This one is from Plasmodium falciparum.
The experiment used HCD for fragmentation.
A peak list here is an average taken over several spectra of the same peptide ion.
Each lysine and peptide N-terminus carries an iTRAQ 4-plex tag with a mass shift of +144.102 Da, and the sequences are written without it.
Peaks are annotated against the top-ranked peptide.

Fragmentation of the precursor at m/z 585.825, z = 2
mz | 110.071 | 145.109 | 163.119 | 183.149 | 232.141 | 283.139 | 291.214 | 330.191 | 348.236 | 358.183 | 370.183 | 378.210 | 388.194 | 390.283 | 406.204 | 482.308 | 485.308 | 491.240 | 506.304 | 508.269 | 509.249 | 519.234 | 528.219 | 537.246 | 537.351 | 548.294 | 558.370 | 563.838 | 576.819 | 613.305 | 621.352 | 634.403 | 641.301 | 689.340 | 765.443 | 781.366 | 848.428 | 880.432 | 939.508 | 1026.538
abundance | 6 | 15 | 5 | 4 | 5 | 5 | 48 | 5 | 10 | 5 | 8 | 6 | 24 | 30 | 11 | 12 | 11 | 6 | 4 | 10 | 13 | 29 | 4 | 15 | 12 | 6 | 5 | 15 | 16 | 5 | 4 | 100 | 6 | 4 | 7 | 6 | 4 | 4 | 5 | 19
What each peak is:
y1	291.21
y2	390.28
y3	537.35
y4	634.40
y5	765.44
y7	939.51
b1	232.14
b3	406.20
b4	537.25
b6	781.37
b7	880.43
b3-H2O	388.19
b4-H2O	519.23
a3	378.21
a4	509.25
p-H2O++	576.82
cleaved tag	145.11
What it could be:
1) SSSMPFVK | very strong, 99%
Molecular formula: C47[13C]6H87N11[15N]2O14S
Monoisotopic mass: 1169.6358 Da
Matched intensity: 68%
Cleavages seen: 6 of 7